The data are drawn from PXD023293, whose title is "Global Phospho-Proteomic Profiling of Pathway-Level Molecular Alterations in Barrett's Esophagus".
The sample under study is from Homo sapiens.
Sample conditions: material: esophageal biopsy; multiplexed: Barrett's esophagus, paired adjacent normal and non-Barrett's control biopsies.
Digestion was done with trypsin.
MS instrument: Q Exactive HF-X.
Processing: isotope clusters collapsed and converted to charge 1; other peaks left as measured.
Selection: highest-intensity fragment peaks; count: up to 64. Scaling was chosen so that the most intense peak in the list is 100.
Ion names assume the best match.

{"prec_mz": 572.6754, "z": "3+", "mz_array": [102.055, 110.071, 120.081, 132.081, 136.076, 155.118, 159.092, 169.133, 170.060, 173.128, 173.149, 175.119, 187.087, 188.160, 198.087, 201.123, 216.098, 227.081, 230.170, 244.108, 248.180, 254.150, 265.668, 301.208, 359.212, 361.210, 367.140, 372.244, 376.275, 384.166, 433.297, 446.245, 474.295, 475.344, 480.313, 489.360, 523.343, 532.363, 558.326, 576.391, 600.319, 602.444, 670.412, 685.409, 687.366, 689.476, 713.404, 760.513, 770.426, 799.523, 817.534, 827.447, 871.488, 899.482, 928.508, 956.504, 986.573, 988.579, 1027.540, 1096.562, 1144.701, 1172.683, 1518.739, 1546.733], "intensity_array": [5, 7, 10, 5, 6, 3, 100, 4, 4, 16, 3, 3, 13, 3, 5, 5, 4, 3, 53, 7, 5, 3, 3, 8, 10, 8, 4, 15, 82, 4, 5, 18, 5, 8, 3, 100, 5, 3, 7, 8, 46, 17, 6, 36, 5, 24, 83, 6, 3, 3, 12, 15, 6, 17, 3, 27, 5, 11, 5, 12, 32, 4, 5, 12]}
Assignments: {"y1 +K(+229.16)": 376.275, "y2 +L": 489.360, "y3 +I": 602.444, "y4 +S": 689.476, "y5 +A": 760.513, "y6 +G": 817.534, "b1 +(+229.16)-E": 359.212, "b2 +S": 446.245, "b4 +PG": 600.319, "b5 +L": 713.404, "b6 +W": 899.482, "b7 +G": 956.504, "b8 +A": 1027.540, "y5-NH3++": 372.244, "y6-H2O": 799.523, "b9-H2O": 1096.562, "a5": 685.409, "a6": 871.488, "a7": 928.508, "int. SI-CO": 173.128, "int. GAS-H2O": 198.087, "int. SI": 201.123, "int. GAS": 216.098, "int. WG": 244.108, "imm(E)": 102.055, "imm(W)": 159.092, "cleaved tag": 230.170}
Interpretation: (+229.16)-ESPGLWGASILK(+229.16)
Chance of being right: 99%
Alternatives: n/a
Modifications: a TMT 6/10/11-plex tag on the N-terminus and a TMT 6/10/11-plex tag on K12; Formula: C74[13C]8H132N16[15N]2O21; Theoretical neutral mass: 1715.0024 Da; Cleavages seen: 10 of 11; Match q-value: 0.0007; Order not shown by the fragments: P3-G4